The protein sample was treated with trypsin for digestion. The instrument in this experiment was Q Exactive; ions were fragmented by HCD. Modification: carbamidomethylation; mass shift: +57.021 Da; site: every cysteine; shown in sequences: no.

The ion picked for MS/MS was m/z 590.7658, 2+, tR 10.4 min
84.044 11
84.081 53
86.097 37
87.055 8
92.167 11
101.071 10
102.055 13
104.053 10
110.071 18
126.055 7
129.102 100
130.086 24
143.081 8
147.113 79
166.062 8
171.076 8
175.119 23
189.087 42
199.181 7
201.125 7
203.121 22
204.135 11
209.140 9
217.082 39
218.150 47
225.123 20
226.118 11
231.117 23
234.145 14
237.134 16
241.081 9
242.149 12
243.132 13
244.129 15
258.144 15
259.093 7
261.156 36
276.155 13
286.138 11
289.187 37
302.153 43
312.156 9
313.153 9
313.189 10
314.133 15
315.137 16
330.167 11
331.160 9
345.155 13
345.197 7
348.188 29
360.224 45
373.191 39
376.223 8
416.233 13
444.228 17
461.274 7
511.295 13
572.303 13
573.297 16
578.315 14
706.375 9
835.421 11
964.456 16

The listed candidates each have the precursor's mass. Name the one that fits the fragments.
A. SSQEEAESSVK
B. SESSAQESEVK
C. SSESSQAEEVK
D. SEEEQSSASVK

The answer is D. Ion matches (b and y): 1 for A, 3 for B, 1 for C and 6 for D.

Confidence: 90%
Assigned peaks:
84.044  E-18 immonium
84.081  K-17 immonium
101.071  Q immonium
102.055  E immonium
129.102  y1-18
130.086  y1-17
147.113  y1
189.087  a2
217.082  b2
578.315  y6
706.375  y7
835.421  y8
964.456  y9